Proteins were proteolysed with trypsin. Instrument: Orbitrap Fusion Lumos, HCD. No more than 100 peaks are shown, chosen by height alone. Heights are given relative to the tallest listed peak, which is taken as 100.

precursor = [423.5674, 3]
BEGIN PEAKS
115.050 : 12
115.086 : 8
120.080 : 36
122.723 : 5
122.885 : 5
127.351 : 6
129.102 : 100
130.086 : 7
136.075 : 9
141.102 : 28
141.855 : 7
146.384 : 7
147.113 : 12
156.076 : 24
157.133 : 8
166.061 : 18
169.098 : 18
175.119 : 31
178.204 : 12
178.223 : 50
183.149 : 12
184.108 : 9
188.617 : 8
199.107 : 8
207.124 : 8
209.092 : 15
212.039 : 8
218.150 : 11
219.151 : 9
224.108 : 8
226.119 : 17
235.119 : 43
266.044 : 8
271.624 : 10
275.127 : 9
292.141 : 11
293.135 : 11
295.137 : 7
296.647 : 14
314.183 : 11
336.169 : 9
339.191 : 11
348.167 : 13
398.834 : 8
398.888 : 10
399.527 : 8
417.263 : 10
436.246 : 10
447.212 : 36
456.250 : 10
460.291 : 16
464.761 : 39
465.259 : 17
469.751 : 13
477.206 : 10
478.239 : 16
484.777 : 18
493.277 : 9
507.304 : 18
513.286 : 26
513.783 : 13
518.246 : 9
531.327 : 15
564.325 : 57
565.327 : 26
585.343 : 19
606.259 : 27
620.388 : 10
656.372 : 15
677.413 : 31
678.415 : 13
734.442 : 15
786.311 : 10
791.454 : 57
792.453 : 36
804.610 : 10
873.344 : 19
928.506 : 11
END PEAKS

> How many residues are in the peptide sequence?
9 residues in total.

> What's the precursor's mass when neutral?
The neutral mass is 1267.680 Da, from (m/z − 1.00728) × 3.

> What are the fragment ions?
175.119 y1 +R; 417.263 y2 +K[GG]; 564.325 y3 +F; 677.413 y4 +I; 791.454 y5 +N; 928.506 y6 +H; 464.761 y6^2; 513.286 y7^2 +P; 478.239 b4; 296.647 b5^2 +N; 456.250 y6-NH3^2; 226.119 b2-H2O; 120.080 immonium F; 465.259 y6^2 isotope; 513.783 y7^2 isotope; 565.327 y3 isotope; 678.415 y4 isotope; 792.453 y5 isotope

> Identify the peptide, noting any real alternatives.
DKPHNIFK[GG]R
P(correct): 99%
Other possibilities: none in contention

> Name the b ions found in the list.
b4 and b5.